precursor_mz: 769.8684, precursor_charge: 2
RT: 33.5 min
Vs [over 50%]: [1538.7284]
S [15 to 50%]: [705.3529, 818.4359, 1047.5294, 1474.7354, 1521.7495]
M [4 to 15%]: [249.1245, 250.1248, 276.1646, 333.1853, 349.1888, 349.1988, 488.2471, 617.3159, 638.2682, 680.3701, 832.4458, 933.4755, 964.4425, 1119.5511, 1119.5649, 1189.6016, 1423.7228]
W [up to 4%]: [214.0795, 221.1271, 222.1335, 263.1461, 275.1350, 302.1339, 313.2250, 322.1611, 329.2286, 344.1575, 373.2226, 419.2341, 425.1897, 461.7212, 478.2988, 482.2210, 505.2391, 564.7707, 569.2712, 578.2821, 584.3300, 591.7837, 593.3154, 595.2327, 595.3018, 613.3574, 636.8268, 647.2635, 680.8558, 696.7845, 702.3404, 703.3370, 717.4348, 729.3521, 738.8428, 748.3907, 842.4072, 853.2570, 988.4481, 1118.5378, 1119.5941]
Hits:
  DGALIM[Oxidation]VDDDRFR: 90%
Mods: oxidation on M6 | Calculated monoisotopic mass: 1537.7195 Da | Precursor error: +1.8 ppm | Bond coverage: 4 of 12 | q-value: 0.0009 | Protein match: Sulfate adenylyltransferase subunit 2 (cysD, Q9A881) | Protein positions: 229-241 | Protein's organism: Caulobacter vibrioides | Measured neutral mass: 1537.722 Da
Marked peaks: 1538.73 is precursor | 1423.72 is y12 | 593.32 is y4 | 703.34 is y12-H2O(2+) | 591.78 is y9(2+) | 461.72 is y7(2+)

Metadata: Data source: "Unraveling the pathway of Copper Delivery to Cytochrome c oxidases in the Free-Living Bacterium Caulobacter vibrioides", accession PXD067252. Origin (species): Caulobacter vibrioides NA1000. Recorded for this sample: strain: NA1000; material: whole cells. The protease used was trypsin. The mass spectrometer used for acquisition was timsTOF Pro.